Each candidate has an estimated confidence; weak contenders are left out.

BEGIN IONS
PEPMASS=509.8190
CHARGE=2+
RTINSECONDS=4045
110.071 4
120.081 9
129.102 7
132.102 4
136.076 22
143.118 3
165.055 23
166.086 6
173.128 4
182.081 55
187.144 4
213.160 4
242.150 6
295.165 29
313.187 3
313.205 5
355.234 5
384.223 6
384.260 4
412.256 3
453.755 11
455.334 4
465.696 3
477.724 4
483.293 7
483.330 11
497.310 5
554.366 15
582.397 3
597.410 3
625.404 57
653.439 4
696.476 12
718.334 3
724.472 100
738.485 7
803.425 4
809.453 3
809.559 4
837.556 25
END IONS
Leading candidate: KLAAVAAVLY (prob. 0.99)
Modifications: none | Monoisotopic mass: 1017.6223 Da | Matched intensity: 74% | Bonds covered: 6 of 9 | Source protein: Monoacylglycerol lipase ABHD2 (ABHD2, P08910) | Protein's organism: Homo sapiens
Peaks accounted for:
- 182.081: y1
- 295.165: y2
- 384.260: b4
- 483.330: b5
- 554.366: b6
- 625.404: b7
- 313.205: b7²⁺
- 724.472: b8
- 837.556: b9
- 455.334: a5
- 597.410: a7
- 696.476: a8
- 809.559: a9
- 213.160: internal VL
- 242.150: internal AAV
- 313.187: internal AAVA
- 355.234: internal LAAV
- 136.076: imm Y

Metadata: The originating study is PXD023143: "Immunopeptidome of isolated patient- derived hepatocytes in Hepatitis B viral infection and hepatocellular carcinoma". Sample organism: Homo sapiens. Experimental condition: extract: HLA-I bound peptides (immunoprecipitation). Enzyme field: none; sample not digested. The spectra come from Orbitrap Fusion Lumos, and fragmentation was by HCD.